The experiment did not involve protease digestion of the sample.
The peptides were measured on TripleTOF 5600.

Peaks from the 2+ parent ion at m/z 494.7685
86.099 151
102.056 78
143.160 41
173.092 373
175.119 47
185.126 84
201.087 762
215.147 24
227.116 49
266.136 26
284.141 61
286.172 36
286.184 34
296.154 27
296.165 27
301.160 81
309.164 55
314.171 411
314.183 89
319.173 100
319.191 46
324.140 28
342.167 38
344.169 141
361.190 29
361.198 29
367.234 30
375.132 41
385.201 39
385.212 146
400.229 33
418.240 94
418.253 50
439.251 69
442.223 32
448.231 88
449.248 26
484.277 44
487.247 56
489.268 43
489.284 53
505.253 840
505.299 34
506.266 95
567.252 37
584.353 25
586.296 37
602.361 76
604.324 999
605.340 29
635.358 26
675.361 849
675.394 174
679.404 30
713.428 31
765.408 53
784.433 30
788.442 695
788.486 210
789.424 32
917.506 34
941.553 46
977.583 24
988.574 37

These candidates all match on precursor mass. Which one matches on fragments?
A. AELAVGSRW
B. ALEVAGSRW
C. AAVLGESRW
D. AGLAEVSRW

A (AELAVGSRW). In terms of matched b and y ions, the counts are 11 for A, 8 for B, 3 for C and 4 for D.

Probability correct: 99%
Peak identities: 102.056 = Imm-E; 173.092 = a2; 201.087 = b2; 301.160 = GSR internal; 314.171 = b3; 344.169 = y2-NH3; 361.198 = y2; 385.212 = b4; 400.229 = VGSR internal; 448.231 = y3; 484.277 = b5; 487.247 = y4-H2O; 505.253 = y4; 604.324 = y5; 675.361 = y6; 784.433 = b8; 788.442 = y7